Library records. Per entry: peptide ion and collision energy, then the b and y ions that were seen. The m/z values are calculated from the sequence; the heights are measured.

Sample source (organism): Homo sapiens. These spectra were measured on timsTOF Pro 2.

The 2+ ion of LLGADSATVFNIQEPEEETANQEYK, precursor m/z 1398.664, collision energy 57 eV
310.176 (60) y2
355.234 (35) b4
439.219 (81) y3
557.293 (50) b6
567.277 (67) y4
628.330 (74) b7
681.320 (100) y5
729.378 (62) b8
752.357 (60) y6
828.446 (92) b9
853.405 (62) y7
975.515 (39) b10
1089.557 (71) b11
1111.490 (69) y9
1202.642 (83) b12
1330.700 (93) b13
1337.586 (78) y11
1459.743 (50) b14
1466.628 (72) y12
1594.687 (30) y13

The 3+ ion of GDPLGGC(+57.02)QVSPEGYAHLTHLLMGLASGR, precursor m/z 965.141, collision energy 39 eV
319.172 (99) y3
383.193 (95) b4
560.315 (68) y6
657.266 (38) b7
691.356 (81) y7
785.325 (70) b8
884.393 (95) b9
961.999 (64) y18^2+
971.425 (25) b10
988.950 (7) b19^2+
1005.515 (92) y19^2+
1102.034 (89) b21^2+
1256.115 (100) y24^2+

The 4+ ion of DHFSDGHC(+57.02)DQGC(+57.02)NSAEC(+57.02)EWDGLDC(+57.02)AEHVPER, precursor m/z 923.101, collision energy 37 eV
253.093 (53) b2
400.162 (60) b3
401.214 (72) y3
499.230 (85) y8^2+
500.283 (18) y4
628.723 (62) b11^2+
637.342 (71) y5
641.796 (16) y11^2+
699.309 (59) y12^2+
708.738 (45) b12^2+
792.349 (100) y13^2+
856.870 (73) y14^2+
936.886 (64) y15^2+
1001.407 (85) y16^2+
1036.925 (59) y17^2+
1112.479 (68) y9
1225.563 (51) y10
1256.438 (60) b11